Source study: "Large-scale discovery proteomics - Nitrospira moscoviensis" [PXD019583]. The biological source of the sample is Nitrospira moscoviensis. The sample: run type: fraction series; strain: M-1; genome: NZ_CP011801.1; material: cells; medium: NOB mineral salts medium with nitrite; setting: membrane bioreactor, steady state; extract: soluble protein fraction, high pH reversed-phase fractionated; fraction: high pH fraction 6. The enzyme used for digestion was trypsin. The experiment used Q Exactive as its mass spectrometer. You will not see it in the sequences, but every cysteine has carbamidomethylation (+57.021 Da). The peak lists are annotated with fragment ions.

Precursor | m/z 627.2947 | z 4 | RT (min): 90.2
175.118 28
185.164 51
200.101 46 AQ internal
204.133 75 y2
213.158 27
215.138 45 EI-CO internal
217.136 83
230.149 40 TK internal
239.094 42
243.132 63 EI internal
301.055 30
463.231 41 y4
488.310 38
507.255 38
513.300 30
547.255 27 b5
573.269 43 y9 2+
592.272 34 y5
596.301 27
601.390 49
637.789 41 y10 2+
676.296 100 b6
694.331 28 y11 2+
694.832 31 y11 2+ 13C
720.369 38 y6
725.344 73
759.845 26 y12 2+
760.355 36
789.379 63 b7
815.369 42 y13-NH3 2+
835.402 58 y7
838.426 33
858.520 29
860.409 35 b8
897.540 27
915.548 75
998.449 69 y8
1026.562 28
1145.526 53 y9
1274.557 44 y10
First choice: GMTKEEIAQMLEFYDKEMQGK
Reliability: 0.99
Alternative assignments: -
Theoretical neutral mass: 2505.1590 Da; Precursor mass error: -3.7 ppm; Intensity explained: 58%; Cleavages seen: 14 of 20; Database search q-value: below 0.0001